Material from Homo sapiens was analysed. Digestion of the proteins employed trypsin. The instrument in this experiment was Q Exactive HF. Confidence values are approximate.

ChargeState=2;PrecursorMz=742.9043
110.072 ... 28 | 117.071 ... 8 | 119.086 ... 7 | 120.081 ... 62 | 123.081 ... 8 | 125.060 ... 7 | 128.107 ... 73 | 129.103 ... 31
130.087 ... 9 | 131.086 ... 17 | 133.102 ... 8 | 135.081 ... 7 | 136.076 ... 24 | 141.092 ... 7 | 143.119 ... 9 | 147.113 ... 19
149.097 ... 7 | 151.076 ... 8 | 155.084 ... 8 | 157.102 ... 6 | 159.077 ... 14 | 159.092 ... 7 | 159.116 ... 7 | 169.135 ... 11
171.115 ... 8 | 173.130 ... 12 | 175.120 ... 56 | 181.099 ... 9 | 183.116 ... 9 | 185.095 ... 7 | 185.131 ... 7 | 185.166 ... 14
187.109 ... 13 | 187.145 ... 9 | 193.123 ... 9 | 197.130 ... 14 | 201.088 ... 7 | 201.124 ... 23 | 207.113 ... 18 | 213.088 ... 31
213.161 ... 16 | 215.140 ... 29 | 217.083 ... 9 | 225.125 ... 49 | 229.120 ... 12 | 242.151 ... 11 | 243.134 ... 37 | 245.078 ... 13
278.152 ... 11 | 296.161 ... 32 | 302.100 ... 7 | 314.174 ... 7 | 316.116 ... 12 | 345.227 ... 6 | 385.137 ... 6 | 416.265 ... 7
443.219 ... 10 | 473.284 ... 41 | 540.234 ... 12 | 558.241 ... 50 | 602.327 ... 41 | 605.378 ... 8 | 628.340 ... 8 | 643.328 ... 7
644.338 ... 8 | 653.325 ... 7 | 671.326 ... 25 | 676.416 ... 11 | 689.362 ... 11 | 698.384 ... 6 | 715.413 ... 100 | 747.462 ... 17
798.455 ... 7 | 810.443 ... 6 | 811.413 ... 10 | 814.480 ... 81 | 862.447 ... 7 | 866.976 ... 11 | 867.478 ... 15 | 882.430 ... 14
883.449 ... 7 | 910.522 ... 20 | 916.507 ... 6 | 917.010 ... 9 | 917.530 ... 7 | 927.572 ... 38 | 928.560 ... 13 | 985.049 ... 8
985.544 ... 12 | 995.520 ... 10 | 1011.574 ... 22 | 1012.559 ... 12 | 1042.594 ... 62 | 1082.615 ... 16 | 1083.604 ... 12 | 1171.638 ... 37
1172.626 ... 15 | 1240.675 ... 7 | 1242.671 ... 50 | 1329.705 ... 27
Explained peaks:
| m/z | ion |
|---|---|
| 128.107 | a1 |
| 143.119 | int(GL-CO) |
| 159.077 | int(SA) |
| 171.115 | int(GL) |
| 175.120 | y1 |
| 185.166 | int(LV-CO) |
| 201.088 | int(AE) |
| 201.124 | int(DL-CO) |
| 213.161 | int(LV) |
| 215.140 | a2 |
| 217.083 | int(ED-CO) |
| 225.125 | b2-H2O |
| 229.120 | int(DL) |
| 242.151 | int(AGL) |
| 243.134 | b2 |
| 245.078 | int(ED) |
| 296.161 | b3-H2O |
| 314.174 | b3 |
| 316.116 | int(AED) |
| 345.227 | y3 |
| 416.265 | y4 |
| 443.219 | b4 |
| 473.284 | y5 |
| 540.234 | b5-H2O |
| 558.241 | b5 |
| 602.327 | y6 |
| 643.328 | a6 |
| 671.326 | b6 |
| 698.384 | y7-NH3 |
| 715.413 | y7 |
| 814.480 | y8 |
| 927.572 | y9 |
| 1042.594 | y10 |
| 1171.638 | y11 |
| 1242.671 | y12 |
| 1329.705 | y13 |
Leading candidate: [Acetyl]-LSAEDLVLEGAGLR
Match confidence: medium
Not ruled out: -